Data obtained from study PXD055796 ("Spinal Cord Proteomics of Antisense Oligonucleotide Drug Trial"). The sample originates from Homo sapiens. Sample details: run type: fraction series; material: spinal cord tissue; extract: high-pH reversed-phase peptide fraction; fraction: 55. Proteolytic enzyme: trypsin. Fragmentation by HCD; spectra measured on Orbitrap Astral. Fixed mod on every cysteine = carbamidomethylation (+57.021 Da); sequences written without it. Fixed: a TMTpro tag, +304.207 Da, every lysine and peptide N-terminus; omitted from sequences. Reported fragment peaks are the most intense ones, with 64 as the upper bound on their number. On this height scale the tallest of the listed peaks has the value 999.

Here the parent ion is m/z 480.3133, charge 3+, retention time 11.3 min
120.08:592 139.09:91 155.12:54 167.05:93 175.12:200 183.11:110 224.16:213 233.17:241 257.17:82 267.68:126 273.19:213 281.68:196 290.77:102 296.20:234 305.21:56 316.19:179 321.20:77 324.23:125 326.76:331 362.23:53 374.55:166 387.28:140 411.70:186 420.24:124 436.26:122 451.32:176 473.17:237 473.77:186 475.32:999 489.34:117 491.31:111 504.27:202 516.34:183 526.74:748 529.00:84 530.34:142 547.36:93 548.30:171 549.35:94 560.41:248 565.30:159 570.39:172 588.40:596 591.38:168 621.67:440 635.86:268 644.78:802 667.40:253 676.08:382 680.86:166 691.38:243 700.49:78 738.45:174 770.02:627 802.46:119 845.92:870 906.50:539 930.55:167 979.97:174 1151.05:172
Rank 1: GILLFGT[Dehydrated]K
Certainty: fairly confident, 90%
Modifications: dehydration on T7
Chemical formula: C57[13C]14H117N11[15N]4O15
Precursor mass error: -1.7 ppm
Backbone bonds with an ion: 7 of 7
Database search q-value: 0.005
Source protein: Very long-chain specific acyl-CoA dehydrogenase, mitochondrial (ACADVL, P49748)
Observed mass: 1437.918 Da
Order not shown by the fragments: none
Interpreted peaks: 120.08 (Imm-F) | 267.68 (y2++) | 296.20 (y3++) | 305.21 (tag ion) | 362.23 (b1) | 451.32 (y1) | 475.32 (b2) | 516.34 (y2-H2O) | 530.34 (y7-H2O++) | 560.41 (a3) | 570.39 (b3-H2O) | 588.40 (b3) | 591.38 (y3) | 738.45 (y4)